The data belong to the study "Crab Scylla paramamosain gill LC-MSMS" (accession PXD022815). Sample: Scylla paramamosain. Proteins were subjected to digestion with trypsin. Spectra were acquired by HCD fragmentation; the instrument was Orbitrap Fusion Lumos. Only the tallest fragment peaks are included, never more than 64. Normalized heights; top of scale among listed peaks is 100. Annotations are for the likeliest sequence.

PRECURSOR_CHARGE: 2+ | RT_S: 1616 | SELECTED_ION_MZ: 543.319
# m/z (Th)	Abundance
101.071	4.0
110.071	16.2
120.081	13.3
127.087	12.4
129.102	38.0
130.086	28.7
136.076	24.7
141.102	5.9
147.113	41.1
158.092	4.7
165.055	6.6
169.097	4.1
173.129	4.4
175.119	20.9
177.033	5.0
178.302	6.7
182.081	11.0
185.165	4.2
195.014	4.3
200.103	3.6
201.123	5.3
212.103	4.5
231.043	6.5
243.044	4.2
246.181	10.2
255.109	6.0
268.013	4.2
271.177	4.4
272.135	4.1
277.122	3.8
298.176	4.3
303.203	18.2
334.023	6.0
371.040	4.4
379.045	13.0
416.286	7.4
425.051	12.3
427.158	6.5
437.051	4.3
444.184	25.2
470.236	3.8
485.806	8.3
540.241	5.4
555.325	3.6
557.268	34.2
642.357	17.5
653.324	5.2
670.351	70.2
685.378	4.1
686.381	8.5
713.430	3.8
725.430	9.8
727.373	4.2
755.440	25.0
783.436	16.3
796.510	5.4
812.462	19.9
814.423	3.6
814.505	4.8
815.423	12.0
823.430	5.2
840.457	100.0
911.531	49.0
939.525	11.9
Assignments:
* 147.113 = y(1) +K
* 246.181 = y(2) +V
* 303.203 = y(3) +G
* 416.286 = y(4) +L
* 814.505 = y(8)
* 485.806 = y(9)^2+ +R
* 272.135 = b(2) +DR
* 444.184 = b(4) +GD
* 557.268 = b(5) +L
* 670.351 = b(6) +L
* 783.436 = b(7) +L
* 840.457 = b(8) +G
* 939.525 = b(9) +V
* 129.102 = y(1)-H2O
* 130.086 = y(1)-NH3
* 255.109 = b(2)-NH3
* 427.158 = b(4)-NH3
* 540.241 = b(5)-NH3
* 653.324 = b(6)-NH3
* 823.430 = b(8)-NH3
* 642.357 = a(6)
* 755.440 = a(7)
* 812.462 = a(8)
* 911.531 = a(9)
Proposed peptide: DRGDLLLGVK
Est. probability: 0.99
Chemical formula: C47H84N14O15; Matched intensity: 66%; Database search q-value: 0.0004; Source protein: Pyruvate kinase (O3P69_019659, A0AAW0SXD5); Position in protein: 219-228; Order not shown by the fragments: G3-D4